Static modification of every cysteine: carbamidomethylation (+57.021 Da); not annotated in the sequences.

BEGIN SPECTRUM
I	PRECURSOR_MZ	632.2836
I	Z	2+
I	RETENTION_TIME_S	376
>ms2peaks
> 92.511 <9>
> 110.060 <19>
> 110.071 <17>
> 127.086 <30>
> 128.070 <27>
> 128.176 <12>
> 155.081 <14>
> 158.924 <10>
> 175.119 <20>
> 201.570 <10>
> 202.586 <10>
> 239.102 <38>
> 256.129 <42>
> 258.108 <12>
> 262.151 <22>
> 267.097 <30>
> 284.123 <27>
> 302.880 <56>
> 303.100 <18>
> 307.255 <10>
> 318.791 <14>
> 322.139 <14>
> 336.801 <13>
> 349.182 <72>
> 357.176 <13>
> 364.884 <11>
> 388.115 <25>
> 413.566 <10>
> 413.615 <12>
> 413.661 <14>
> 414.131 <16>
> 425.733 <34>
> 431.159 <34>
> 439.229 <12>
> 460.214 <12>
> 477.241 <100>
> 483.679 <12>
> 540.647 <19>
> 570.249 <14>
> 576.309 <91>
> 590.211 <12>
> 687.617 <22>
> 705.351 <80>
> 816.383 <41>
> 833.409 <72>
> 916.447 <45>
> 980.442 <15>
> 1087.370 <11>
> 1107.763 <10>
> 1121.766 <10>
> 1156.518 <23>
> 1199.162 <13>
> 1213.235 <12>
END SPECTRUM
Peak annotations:
y1+ 175.12
y2+ 262.15
y3+ 349.18
y4+ 477.24
y5+ 576.31
y6+ 705.35
y7+ 833.41
y8+ 980.44
b1+ 155.08
b2+ 284.12
b3+ 431.16
y4-NH3+ 460.21
y7-NH3+ 816.38
y8-CH4SO+ 916.45
b2-NH3+ 267.10
b3-NH3+ 414.13
a1+ 127.09
a2+ 256.13
int QE 258.11
int QEV 357.18
Best match: [Delta:H(2)C(2)]-QEM[Oxidation]QEVQSSR
Match confidence: very likely
Mods: an acetaldehyde adduct on the N-terminus and oxidation on M3 | Monoisotopic mass: 1262.5561 Da | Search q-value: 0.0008 | Taxon: Mus musculus

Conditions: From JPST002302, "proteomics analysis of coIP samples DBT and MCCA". The sample originates from Mus musculus. Recorded for this sample: genotype: wild type; treatment: IgG control pull-down. Enzyme: trypsin. Peptides were fragmented with HCD and the spectra were recorded on Q Exactive.